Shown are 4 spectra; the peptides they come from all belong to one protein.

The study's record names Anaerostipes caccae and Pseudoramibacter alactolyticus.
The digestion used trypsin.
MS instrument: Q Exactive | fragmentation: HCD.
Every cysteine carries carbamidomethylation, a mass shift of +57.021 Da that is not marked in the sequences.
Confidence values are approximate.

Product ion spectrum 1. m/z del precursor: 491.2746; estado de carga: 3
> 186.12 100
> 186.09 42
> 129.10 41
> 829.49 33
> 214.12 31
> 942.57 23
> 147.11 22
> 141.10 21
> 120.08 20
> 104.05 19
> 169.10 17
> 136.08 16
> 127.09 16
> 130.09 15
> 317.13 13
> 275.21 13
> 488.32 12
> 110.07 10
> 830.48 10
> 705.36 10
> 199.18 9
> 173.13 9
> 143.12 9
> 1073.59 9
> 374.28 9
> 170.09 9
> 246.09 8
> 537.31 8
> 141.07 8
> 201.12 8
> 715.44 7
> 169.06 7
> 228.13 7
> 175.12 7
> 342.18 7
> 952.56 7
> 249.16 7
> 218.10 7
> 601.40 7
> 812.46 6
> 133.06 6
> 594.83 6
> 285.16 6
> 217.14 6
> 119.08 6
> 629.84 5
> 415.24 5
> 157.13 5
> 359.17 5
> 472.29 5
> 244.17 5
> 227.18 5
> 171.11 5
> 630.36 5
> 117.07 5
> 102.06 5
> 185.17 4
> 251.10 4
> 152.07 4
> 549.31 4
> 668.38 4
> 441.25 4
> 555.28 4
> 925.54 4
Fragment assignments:
y(1) +K	147.11
y(2) +K	275.21
y(3) +V	374.28
y(4) +N	488.32
y(5) +L	601.40
y(6) +N	715.44
y(7) +N	829.49
y(7)++	415.24
y(8) +L	942.57
y(9) +M	1073.59
y(9)++	537.31
y(11)++ +AN	629.84
b(2) +NV	214.12
b(3) +A	285.16
y(1)-H2O	129.10
y(1)-NH3	130.09
y(7)-NH3	812.46
y(8)-NH3	925.54
a(2)	186.12
internal-VA-CO	143.12
internal-VA	171.11
internal-AN	186.09
internal-NM-CO	218.10
internal-LN	228.13
internal-NM	246.09
internal-ANM	317.13
internal-LNN	342.18
internal-NML	359.17
Imm-M	104.05
Candidate: NVANMLNNLNVKK
Reliability: 99%

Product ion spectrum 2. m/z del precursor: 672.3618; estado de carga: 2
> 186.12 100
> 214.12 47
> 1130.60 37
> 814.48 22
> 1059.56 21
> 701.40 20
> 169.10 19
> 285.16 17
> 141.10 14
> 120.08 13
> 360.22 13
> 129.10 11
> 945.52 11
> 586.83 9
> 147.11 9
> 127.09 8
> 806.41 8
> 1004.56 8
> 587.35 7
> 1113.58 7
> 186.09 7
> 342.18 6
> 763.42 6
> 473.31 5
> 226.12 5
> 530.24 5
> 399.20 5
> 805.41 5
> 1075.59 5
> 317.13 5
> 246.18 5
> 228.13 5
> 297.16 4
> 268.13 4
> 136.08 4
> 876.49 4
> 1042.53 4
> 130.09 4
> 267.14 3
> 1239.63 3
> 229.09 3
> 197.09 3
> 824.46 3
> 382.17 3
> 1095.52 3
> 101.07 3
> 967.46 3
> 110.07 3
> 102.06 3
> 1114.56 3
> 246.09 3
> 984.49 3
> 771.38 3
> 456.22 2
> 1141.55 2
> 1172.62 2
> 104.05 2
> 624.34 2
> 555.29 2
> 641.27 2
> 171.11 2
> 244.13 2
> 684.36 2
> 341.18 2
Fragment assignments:
y(1) +K	147.11
y(2) +V	246.18
y(3) +N	360.22
y(4) +L	473.31
y(5) +N	587.35
y(6) +N	701.40
y(7) +L	814.48
y(8) +M	945.52
y(9) +N	1059.56
y(10) +A	1130.60
b(2) +NV	214.12
b(3) +A	285.16
b(4) +N	399.20
b(5) +M	530.24
b(9)	984.49
y(1)-H2O	129.10
y(1)-NH3	130.09
y(6)-NH3	684.36
y(9)-NH3	1042.53
y(10)-NH3	1113.58
b(2)-NH3	197.09
b(3)-H2O	267.14
b(3)-NH3	268.13
b(4)-NH3	382.17
b(9)-NH3	967.46
a(2)	186.12
internal-VA	171.11
internal-AN	186.09
internal-LN	228.13
internal-NN	229.09
internal-NM	246.09
internal-ANM	317.13
internal-LNN	342.18
internal-NNLN	456.22
Imm-M	104.05
Candidate: NVANMLNNLNVK
Reliability: 99%

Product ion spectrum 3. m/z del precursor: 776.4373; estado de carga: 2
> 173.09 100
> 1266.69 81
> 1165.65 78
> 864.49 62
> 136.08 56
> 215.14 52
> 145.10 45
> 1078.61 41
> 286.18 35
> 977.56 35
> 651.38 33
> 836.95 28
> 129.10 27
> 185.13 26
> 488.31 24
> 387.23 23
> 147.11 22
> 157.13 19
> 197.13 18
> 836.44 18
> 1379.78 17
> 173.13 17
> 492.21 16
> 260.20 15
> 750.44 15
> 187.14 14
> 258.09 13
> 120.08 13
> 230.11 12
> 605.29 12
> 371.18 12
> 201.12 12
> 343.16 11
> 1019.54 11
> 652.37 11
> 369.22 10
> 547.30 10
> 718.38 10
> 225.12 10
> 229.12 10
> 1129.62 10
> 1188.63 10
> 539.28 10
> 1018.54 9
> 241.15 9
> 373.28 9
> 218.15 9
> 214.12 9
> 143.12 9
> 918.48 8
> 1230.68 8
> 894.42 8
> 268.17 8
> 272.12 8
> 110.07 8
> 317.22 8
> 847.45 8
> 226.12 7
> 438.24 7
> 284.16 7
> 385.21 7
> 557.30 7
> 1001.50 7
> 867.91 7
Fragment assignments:
y(1) +K	147.11
y(2) +L	260.20
y(3) +I	373.28
y(4) +D	488.31
y(5) +Y	651.38
y(6) +V	750.44
y(7) +N	864.49
y(8) +I	977.56
y(9) +T	1078.61
y(10) +S	1165.65
y(11) +T	1266.69
y(12) +L	1379.78
b(2) +TA	173.09
b(3) +L	286.18
b(4) +T	387.23
y(1)-H2O	129.10
y(7)-NH3	847.45
b(3)-H2O	268.17
b(4)-H2O	369.22
a(2)	145.10
internal-AL-CO	157.13
internal-AL	185.13
internal-LT-CO	187.14
internal-LT-H2O	197.13
internal-DI-CO	201.12
internal-NV	214.12
internal-LT	215.14
internal-DI	229.12
internal-NVYD	492.21
Imm-Y	136.08
Candidate: TALTSTINVYDILK
Reliability: 99%

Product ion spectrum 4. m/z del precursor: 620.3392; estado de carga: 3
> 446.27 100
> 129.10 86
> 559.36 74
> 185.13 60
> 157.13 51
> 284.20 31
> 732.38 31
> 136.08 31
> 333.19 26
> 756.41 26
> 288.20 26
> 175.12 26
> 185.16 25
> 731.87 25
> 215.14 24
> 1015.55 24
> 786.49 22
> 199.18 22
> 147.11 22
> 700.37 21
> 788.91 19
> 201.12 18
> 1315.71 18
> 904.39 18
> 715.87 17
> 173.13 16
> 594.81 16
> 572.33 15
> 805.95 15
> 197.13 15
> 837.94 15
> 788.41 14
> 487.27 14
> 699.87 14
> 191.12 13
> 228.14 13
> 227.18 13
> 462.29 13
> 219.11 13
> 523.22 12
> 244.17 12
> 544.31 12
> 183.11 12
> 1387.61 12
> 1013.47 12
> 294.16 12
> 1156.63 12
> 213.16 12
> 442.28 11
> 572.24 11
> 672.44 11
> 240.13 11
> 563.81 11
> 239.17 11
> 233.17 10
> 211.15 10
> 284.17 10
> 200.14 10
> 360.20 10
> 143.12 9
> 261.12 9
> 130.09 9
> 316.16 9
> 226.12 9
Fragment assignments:
y(1) +R	175.12
y(3) +SA	333.19
y(4) +L	446.27
y(5) +I	559.36
y(6) +L	672.44
y(7) +N	786.49
y(9) +ND	1015.55
y(10)++ +K	572.33
y(12) +GD	1315.71
y(13)++ +M[Oxidation]	731.87
y(14)++ +I	788.41
y(15)++ +V	837.94
b(2) +AL	185.13
b(3) +V	284.20
b(5) +IM[Oxidation]	544.31
y(3)-NH3	316.16
y(10)-NH3++	563.81
y(13)-CH4SO++	699.87
y(14)-CH4SO++	756.41
y(15)-CH4SO++	805.95
a(2)	157.13
internal-LS-CO	173.13
internal-LS-H2O	183.11
internal-LV-CO	185.16
internal-LI-CO	199.18
internal-NL-CO	200.14
internal-LS	201.12
internal-LV	213.16
internal-LI	227.18
internal-NL	228.14
internal-IM[Oxidation]	261.12
internal-VIM[Oxidation]	360.20
y(13)-CH4SO++ 13C	700.37
y(13)++ 13C	732.38
y(14)++ 13C	788.91
Candidate: ALVIM[Oxidation]GDKNDNLILSAR
Reliability: 99%

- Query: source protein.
  Large ribosomal subunit protein uL4 (rplD, B0MGT8, Anaerostipes caccae).

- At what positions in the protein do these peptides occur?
  NVANMLNNLNVK (138-149), NVANMLNNLNVKK (138-150), ALVIMGDKNDNLILSAR (151-167), TALTSTINVYDILK (174-187).

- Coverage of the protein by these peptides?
  They cover 21% of the protein, 44 of its 206 residues.